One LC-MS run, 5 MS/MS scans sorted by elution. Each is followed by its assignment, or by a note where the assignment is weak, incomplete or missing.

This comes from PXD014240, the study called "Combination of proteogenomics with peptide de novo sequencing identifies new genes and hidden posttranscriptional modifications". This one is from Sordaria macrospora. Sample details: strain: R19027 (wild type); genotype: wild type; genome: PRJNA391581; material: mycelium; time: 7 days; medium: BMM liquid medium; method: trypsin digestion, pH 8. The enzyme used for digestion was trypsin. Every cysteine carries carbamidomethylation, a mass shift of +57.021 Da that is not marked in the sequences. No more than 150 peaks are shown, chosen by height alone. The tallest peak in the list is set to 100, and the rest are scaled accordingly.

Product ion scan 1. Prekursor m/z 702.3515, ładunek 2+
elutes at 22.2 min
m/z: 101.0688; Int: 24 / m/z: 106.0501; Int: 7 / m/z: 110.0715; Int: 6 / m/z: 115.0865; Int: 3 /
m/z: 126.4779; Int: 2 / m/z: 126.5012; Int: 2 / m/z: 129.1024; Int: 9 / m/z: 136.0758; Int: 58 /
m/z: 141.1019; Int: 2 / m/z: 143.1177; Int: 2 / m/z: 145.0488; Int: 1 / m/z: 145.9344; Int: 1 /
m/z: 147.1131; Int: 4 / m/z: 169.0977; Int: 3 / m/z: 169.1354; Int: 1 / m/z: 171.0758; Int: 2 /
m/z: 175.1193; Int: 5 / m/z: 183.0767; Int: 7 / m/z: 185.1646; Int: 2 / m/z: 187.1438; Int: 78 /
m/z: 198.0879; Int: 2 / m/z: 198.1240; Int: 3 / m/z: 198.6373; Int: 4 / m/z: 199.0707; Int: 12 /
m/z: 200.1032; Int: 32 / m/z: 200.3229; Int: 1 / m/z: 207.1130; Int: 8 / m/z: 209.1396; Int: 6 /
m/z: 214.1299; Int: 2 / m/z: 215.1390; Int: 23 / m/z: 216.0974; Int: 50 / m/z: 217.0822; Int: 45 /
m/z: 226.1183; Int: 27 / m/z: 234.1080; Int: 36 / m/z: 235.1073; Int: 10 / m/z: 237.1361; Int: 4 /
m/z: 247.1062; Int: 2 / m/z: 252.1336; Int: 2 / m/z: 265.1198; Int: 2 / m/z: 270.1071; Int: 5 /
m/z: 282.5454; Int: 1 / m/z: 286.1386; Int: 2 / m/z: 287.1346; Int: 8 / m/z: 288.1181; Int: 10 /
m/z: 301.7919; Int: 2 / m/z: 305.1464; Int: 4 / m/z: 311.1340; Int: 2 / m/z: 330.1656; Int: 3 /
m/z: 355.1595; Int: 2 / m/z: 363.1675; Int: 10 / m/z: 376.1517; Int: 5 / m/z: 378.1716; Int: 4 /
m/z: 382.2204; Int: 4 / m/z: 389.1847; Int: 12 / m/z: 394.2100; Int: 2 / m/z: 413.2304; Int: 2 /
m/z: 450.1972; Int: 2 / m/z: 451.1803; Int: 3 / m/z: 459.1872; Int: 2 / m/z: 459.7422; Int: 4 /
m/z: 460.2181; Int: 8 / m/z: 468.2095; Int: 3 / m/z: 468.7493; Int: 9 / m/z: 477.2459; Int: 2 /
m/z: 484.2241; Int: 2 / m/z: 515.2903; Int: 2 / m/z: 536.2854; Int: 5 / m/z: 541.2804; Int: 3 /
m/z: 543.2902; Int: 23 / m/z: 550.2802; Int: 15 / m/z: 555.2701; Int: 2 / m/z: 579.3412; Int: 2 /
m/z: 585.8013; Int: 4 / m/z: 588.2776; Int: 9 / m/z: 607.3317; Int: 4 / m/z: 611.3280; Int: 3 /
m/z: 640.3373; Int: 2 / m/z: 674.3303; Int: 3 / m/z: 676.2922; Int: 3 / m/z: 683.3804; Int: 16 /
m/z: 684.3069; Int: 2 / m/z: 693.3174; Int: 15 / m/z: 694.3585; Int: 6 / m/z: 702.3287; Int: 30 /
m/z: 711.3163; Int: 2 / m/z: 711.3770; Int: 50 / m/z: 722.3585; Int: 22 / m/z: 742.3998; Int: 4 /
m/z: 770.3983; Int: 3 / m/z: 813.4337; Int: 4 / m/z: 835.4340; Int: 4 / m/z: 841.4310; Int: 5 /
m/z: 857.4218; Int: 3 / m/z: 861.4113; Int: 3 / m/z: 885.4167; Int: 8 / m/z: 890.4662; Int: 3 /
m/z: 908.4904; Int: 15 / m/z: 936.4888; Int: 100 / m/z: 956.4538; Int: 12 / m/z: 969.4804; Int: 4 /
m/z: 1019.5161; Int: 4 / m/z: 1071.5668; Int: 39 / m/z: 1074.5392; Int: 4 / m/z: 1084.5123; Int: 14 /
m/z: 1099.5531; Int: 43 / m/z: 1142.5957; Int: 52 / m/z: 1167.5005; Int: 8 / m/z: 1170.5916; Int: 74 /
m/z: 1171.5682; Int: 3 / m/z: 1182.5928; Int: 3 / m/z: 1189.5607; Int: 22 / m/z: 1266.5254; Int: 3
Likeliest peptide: TLDGRPAPQYAQS
Match confidence: firm
Formula: C60H94N18O21
Theoretical neutral mass: 1402.6841 Da
Protein match: UBX domain-containing protein 1 (SMACR_03176, A0A8S8ZYP6)
Specificity: one end was not made by the enzyme
Residues whose order the peaks leave open: T1-L2, G4-R5, P8-Q9
Peak assignments:
106.0501 → y1
136.0758 → imm. Y
141.1019 → internal PA-28
169.0977 → internal PA
187.1438 → a2
198.1240 → internal PQ-28
200.1032 → internal AQ
207.1130 → internal YA-28
214.1299 → internal GR
215.1390 → b2
216.0974 → y2-18
217.0822 → y2-17
226.1183 → internal PQ
234.1080 → y2
235.1073 → internal YA
286.1386 → internal LDG
287.1346 → y3-18
288.1181 → y3-17
305.1464 → y3
330.1656 → b3
363.1675 → internal QYA
382.2204 → internal GRPA
389.1847 → internal PQY
394.2100 → internal PAPQ
450.1972 → y4-18
451.1803 → y4-17
459.7422 → b9-18^2
460.2181 → internal APQY
468.2095 → y4
468.7493 → b9^2
515.2903 → a5
541.2804 → b10-18^2
543.2902 → b5
550.2802 → b10^2
585.8013 → b11^2
588.2776 → internal PQYAQ
640.3373 → b6
676.2922 → y6-17
683.3804 → a7
693.3174 → y6
694.3585 → b7-17
711.3770 → b7
861.4113 → y8
908.4904 → a9
936.4888 → b9
1074.5392 → y10
1099.5531 → b10
1142.5957 → a11
1170.5916 → b11
1189.5607 → y11

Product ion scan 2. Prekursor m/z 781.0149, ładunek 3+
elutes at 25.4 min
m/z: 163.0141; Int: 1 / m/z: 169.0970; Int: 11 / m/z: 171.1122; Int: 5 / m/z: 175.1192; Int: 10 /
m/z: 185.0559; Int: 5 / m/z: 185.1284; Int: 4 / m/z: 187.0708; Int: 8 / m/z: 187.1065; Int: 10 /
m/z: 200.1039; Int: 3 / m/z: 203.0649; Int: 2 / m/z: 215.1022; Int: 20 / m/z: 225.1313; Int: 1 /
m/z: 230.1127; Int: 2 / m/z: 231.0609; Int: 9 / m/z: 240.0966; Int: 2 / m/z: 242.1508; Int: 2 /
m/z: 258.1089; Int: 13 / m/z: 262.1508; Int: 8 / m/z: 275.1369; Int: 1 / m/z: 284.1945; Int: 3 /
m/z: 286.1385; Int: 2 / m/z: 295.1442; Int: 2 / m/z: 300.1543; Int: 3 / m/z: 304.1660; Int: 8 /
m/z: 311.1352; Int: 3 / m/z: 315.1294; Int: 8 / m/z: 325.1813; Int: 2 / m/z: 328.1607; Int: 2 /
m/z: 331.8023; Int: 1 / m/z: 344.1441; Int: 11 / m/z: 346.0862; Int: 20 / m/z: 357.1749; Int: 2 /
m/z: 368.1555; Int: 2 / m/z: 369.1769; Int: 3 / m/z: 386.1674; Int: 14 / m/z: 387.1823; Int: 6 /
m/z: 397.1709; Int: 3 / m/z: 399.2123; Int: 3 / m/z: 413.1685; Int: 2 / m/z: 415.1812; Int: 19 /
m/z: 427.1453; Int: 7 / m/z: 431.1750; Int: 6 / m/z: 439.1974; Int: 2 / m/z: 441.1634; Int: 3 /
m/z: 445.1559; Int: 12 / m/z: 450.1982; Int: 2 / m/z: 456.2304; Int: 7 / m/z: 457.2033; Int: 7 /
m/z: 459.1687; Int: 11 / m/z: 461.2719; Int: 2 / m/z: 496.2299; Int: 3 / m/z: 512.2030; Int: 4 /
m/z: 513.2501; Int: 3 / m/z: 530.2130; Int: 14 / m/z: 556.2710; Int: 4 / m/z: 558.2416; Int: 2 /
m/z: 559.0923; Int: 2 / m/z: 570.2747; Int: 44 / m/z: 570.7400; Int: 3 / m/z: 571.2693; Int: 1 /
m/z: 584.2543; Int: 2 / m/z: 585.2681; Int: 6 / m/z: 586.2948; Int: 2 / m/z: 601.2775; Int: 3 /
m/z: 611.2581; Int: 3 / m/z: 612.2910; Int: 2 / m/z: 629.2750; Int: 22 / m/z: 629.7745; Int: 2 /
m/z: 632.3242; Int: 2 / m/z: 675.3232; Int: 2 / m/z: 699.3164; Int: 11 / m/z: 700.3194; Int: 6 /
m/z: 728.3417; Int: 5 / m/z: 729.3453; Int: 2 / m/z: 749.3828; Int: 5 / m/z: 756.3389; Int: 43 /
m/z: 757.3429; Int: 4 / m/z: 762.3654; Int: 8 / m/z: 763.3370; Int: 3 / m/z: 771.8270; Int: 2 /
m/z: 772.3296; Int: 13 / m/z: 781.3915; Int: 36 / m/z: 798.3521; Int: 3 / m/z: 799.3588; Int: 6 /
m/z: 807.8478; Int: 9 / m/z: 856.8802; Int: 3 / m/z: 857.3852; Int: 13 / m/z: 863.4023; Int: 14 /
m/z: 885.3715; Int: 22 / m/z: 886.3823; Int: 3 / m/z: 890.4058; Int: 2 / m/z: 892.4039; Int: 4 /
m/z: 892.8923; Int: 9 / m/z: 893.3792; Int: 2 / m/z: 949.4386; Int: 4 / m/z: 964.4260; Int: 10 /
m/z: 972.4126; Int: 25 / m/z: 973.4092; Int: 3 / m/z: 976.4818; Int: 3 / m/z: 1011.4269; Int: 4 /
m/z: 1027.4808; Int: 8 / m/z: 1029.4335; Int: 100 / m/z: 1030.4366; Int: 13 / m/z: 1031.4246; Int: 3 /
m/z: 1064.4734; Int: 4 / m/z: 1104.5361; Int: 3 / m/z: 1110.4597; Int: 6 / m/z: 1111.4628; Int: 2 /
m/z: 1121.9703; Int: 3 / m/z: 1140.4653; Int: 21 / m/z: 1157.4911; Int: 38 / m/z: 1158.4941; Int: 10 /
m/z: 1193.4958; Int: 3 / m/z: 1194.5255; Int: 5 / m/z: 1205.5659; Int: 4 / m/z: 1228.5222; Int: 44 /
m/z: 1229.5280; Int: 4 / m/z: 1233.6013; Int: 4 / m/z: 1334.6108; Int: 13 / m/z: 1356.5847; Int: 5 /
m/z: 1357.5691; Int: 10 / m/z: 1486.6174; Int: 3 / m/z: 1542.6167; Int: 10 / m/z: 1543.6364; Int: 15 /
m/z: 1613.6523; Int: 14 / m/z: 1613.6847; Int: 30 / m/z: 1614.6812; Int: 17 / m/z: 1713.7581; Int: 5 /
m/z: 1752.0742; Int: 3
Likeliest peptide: VDN[+0.9840]DLAVAGEQAQGSEGEGGGHSR
Match confidence: fair
Not ruled out: VDNDLAVAGEQ[+0.9840]AQGSEGEGGGHSR, speculative
Protein match: Beta-lactamase-related domain-containing protein (SMACR_00017, A0A8S8ZJY4)
Peak assignments, taking the likeliest candidate:
171.1122 → internal AV
175.1192 → y1
185.1284 → internal LA
187.0708 → internal GE
187.1065 → a2
200.1039 → internal QA
203.0649 → internal DN[+0.9840]-28
215.1022 → b2
230.1127 → internal EQ-28
231.0609 → internal DN[+0.9840]
240.0966 → internal EQ-18
242.1508 → internal AVA
258.1089 → internal EQ
262.1508 → y2
284.1945 → internal LAV
300.1543 → internal DLA
315.1294 → internal GEQ
328.1607 → internal QAQ
344.1441 → internal N[+0.9840]DL
346.0862 → internal DN[+0.9840]D
357.1749 → internal VAGE
386.1674 → internal AGEQ
399.2123 → y3
415.1812 → internal N[+0.9840]DLA
427.1453 → b4-18
445.1559 → b4
456.2304 → y4
457.2033 → internal EQAQ
459.1687 → internal DN[+0.9840]DL
496.2299 → y5-17
513.2501 → y5
558.2416 → b5
570.2747 → y6
570.7400 → y12-17^2
601.2775 → a6
611.2581 → b6-18
629.2750 → b6
699.3164 → y7
700.3194 → y7+i
728.3417 → b7
729.3453 → b7+i
756.3389 → y8
757.3429 → y8+i
771.8270 → y16^2
856.8802 → y18^2
885.3715 → y9
886.3823 → y9+i
892.4039 → y19^2
972.4126 → y10
973.4092 → y10+i
1011.4269 → y11-18
1029.4335 → y11
1030.4366 → y11+i
1140.4653 → y12-17
1157.4911 → y12
1158.4941 → y12+i
1228.5222 → y13
1229.5280 → y13+i
1356.5847 → y14
1613.6847 → y17
1614.6812 → y17+i

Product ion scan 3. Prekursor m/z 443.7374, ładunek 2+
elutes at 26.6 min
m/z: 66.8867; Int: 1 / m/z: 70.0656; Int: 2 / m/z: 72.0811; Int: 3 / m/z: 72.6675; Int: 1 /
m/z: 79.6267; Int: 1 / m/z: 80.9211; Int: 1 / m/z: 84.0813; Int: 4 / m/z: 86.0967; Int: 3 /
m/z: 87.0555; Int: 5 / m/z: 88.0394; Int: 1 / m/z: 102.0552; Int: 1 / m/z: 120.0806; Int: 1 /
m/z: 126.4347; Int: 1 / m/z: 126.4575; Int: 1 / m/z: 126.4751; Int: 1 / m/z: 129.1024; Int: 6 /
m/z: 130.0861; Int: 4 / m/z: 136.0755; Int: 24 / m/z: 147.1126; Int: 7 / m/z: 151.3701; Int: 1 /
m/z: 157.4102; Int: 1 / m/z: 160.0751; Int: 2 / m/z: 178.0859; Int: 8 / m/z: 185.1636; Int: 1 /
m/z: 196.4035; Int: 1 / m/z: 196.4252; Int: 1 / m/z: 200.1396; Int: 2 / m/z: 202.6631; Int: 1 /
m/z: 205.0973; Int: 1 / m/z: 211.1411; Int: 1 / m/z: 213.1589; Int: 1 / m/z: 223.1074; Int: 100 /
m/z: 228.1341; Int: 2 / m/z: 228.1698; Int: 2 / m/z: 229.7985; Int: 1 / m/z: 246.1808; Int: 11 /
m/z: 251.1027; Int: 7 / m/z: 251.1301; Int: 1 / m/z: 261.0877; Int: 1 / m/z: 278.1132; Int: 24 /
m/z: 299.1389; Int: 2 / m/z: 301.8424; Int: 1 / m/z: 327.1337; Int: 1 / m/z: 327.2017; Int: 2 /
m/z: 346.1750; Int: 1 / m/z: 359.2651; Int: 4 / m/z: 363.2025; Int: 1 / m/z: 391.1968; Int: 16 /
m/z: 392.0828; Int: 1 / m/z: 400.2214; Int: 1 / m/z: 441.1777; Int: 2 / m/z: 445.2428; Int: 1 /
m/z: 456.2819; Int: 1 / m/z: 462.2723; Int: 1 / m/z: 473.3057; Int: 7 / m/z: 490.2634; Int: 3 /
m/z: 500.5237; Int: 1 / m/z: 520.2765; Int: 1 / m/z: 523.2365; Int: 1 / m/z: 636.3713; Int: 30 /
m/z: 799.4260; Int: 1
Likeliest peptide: SYYNIVK
Match confidence: firm
Formula: C42H63N9O12
Theoretical neutral mass: 885.4596 Da
Protein match: Vacuolar protein sorting-associated protein 1 (SMACR_04485, A0A8S8ZX08)
Specificity: one end was not made by the enzyme
Residues whose order the peaks leave open: none
Peak assignments:
72.0811 → imm. V
84.0813 → imm. K-17
86.0967 → imm. L/I
87.0555 → imm. N
129.1024 → y1-18
130.0861 → y1-17
136.0755 → imm. Y
147.1126 → y1
185.1636 → internal IV-28
200.1396 → internal NI-28
213.1589 → internal IV
223.1074 → a2
228.1341 → internal NI
228.1698 → y2-18
246.1808 → y2
251.1027 → b2
278.1132 → internal YN
299.1389 → internal YY-28
327.1337 → internal YY
327.2017 → internal NIV
359.2651 → y3
391.1968 → internal YNI
400.2214 → y6^2
441.1777 → internal YYN
456.2819 → y4-17
473.3057 → y4
490.2634 → internal YNIV
636.3713 → y5

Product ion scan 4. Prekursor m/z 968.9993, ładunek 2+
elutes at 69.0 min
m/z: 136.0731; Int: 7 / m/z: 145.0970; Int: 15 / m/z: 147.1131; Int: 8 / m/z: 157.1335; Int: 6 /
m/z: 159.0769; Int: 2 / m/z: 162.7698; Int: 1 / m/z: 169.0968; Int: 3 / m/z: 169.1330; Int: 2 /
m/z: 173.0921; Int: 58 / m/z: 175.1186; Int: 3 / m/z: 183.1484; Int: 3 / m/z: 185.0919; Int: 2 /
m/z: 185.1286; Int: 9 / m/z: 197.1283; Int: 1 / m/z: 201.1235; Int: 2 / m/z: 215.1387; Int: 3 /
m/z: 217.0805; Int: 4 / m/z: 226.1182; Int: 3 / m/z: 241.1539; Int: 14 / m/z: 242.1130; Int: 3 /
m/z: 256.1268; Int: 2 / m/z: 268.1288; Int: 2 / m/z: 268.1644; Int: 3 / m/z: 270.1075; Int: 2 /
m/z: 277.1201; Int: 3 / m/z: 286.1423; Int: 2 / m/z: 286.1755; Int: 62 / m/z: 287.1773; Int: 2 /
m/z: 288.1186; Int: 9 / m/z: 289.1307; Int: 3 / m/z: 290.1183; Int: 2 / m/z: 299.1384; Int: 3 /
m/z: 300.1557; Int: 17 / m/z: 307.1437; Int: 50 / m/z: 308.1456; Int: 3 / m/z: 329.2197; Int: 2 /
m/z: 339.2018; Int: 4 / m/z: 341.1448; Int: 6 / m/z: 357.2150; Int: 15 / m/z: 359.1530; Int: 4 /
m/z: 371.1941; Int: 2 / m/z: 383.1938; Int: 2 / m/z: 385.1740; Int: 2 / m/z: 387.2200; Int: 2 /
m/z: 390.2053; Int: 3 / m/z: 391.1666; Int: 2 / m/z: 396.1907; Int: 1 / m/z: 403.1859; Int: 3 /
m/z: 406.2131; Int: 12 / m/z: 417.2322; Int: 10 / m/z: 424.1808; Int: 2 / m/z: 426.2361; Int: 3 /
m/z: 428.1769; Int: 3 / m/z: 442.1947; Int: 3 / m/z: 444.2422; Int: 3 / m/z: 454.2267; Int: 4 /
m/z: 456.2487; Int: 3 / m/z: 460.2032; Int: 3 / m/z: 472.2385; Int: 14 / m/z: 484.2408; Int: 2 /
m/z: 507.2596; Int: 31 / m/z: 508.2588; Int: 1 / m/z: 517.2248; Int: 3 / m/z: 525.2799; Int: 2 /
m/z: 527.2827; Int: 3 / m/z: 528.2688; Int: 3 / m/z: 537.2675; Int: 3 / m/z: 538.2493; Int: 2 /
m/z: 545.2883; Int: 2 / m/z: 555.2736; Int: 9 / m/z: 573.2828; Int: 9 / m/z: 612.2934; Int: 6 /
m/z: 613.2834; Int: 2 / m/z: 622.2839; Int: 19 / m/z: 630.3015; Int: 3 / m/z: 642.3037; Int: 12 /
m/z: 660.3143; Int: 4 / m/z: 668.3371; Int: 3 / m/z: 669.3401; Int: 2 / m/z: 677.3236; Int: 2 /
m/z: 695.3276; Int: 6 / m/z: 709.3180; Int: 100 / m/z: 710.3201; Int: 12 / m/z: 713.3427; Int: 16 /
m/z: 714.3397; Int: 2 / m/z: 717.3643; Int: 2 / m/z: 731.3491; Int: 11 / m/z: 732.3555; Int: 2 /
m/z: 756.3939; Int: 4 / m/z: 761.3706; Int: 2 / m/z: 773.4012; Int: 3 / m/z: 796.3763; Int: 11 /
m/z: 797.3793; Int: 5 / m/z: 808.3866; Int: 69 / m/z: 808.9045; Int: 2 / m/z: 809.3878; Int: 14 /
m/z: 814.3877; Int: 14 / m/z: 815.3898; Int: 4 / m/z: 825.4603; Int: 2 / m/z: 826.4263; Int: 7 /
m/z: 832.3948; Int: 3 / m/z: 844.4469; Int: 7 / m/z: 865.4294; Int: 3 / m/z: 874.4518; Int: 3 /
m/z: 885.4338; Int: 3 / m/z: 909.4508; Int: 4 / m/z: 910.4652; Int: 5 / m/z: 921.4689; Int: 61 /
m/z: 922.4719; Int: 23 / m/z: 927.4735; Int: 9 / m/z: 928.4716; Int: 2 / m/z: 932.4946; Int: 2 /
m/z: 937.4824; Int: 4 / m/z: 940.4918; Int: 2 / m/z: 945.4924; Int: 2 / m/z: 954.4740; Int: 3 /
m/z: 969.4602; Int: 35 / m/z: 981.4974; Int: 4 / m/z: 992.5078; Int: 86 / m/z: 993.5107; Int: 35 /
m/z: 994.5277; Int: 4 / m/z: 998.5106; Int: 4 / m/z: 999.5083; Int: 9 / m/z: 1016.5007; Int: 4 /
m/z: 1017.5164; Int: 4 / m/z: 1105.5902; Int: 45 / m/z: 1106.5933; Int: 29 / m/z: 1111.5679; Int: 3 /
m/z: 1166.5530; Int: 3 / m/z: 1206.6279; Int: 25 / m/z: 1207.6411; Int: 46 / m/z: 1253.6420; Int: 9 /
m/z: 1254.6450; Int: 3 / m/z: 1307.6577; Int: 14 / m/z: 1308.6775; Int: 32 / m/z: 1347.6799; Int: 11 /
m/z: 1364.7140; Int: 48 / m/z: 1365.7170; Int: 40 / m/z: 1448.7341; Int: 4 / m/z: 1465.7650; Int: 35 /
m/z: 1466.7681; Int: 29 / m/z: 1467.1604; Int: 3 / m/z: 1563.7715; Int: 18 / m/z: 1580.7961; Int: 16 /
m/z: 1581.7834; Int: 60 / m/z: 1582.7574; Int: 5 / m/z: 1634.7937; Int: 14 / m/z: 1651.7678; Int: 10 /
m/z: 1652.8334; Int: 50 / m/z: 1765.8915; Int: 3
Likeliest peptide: TAIADTGTTLALVSDTVCK
Match confidence: firm
Formula: C81H141N21O31S
Theoretical neutral mass: 1935.9823 Da
Protein match: Peptidase A1 domain-containing protein (SMACR_07843, A0A8S8ZLD4)
Specificity: one end was not made by the enzyme
Residues whose order the peaks leave open: T1-A2
Peak assignments:
145.0970 → a2
147.1131 → y1
157.1335 → internal AI-28
159.0769 → internal TG
173.0921 → b2
185.1286 → internal AI
197.1283 → internal TL-18
201.1235 → internal TV
215.1387 → internal TL
217.0805 → internal DT
268.1644 → b3-18
270.1075 → internal ADT-18
286.1755 → b3
287.1773 → b3+i
288.1186 → internal ADT
289.1307 → y2-18
290.1183 → y2-17
300.1557 → internal IAD
307.1437 → y2
308.1456 → y2+i
329.2197 → a4
339.2018 → b4-18
357.2150 → b4
371.1941 → internal AIAD
406.2131 → y3
444.2422 → a5
454.2267 → b5-18
472.2385 → b5
507.2596 → y4
508.2588 → y4+i
555.2736 → b6-18
573.2828 → b6
612.2934 → b7-18
622.2839 → y5
630.3015 → b7
709.3180 → y6
710.3201 → y6+i
713.3427 → b8-18
714.3397 → b8-18+i
731.3491 → b8
732.3555 → b8+i
808.3866 → y7
809.3878 → y7+i
814.3877 → b9-18
815.3898 → b9-18+i
826.4263 → y16^2
832.3948 → b9
874.4518 → y17-17^2
909.4508 → y18-18^2
921.4689 → y8
922.4719 → y8+i
927.4735 → b10-18
928.4716 → b10-18+i
945.4924 → b10
992.5078 → y9
993.5107 → y9+i
998.5106 → b11-18
1105.5902 → y10
1106.5933 → y10+i
1206.6279 → y11
1347.6799 → y13-17
1364.7140 → y13
1365.7170 → y13+i
1448.7341 → y14-17
1465.7650 → y14
1466.7681 → y14+i
1563.7715 → y15-17
1580.7961 → y15
1634.7937 → y16-17

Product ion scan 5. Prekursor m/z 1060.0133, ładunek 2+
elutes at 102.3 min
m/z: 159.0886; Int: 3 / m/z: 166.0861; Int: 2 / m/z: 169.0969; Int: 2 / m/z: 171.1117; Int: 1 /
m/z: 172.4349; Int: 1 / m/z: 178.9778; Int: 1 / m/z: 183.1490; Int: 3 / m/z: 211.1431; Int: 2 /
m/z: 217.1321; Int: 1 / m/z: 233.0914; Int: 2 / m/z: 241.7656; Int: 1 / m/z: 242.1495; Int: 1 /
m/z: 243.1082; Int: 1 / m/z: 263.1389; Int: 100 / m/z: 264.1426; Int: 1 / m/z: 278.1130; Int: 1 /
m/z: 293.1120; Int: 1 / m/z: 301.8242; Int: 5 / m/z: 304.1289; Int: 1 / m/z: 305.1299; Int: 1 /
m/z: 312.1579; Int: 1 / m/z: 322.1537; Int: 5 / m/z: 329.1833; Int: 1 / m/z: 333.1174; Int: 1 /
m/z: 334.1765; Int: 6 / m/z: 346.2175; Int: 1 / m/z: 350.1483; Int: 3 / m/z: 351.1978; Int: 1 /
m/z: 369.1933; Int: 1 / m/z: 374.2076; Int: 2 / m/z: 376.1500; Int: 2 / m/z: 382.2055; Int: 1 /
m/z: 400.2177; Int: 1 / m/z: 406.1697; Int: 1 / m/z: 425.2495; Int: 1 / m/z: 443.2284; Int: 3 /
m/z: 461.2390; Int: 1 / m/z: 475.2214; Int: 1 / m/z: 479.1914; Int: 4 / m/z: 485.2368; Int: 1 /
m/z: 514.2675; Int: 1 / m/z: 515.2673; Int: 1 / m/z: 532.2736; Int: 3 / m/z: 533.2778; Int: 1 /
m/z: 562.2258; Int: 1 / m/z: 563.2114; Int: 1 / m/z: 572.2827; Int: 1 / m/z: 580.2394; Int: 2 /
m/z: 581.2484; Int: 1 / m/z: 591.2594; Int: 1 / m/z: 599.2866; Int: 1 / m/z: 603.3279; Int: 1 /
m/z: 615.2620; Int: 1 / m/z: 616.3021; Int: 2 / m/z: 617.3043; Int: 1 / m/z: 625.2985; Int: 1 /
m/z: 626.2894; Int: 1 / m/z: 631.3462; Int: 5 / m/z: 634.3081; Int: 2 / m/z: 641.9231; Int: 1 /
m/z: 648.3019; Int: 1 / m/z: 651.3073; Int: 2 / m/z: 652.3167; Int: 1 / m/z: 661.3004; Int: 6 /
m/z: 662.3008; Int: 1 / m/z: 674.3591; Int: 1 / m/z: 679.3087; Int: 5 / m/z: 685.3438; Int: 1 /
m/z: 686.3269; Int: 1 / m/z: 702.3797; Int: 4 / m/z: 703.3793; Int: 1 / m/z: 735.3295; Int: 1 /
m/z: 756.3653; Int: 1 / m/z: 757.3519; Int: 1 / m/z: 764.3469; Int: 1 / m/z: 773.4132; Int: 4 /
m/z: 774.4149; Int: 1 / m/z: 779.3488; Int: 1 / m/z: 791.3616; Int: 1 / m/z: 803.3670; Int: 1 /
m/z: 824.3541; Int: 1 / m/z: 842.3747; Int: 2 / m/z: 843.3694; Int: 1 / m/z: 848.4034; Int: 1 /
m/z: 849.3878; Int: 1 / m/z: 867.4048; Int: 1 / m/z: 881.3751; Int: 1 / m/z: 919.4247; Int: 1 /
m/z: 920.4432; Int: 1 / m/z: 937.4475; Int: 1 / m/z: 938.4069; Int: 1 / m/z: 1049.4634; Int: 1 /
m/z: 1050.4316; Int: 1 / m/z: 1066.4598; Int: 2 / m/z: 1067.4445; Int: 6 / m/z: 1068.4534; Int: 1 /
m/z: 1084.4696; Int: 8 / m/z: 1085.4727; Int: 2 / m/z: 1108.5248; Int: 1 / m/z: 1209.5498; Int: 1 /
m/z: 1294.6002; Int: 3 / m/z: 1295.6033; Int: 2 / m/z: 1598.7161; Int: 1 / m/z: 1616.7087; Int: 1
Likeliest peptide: WYETVYNQPIYSAVAAPF
Match confidence: firm
Formula: C103H139N21O28
Theoretical neutral mass: 2118.0098 Da
Protein match: Uncharacterized protein (SMACR_02671, A0A8S9A356)
Specificity: one end was not made by the enzyme
Residues whose order the peaks leave open: W1-Y2, N7-Q8, P9-I10, Y11-A15
Peak assignments:
159.0886 → a1
166.0861 → y1
169.0969 → internal AP
171.1117 → internal AV
183.1490 → internal PI-28
211.1431 → internal PI
242.1495 → internal AVA
243.1082 → internal NQ
263.1389 → y2
264.1426 → y2+i
278.1130 → internal YN
293.1120 → internal YE
322.1537 → a2
329.1833 → internal SAVA
334.1765 → y3
350.1483 → b2
374.2076 → internal PIY
406.1697 → internal YNQ
461.2390 → internal PIYS
479.1914 → b3
532.2736 → internal PIYSA
533.2778 → internal PIYSA+i
562.2258 → b4-18
580.2394 → b4
631.3462 → internal PIYSAV
661.3004 → b5-18
662.3008 → b5-18+i
679.3087 → b5
824.3541 → b6-18
842.3747 → b6
938.4069 → b7-18
1066.4598 → b8-18
1067.4445 → b8-17
1068.4534 → b8-17+i
1084.4696 → b8
1085.4727 → b8+i
1294.6002 → b10
1295.6033 → b10+i
1598.7161 → b13-17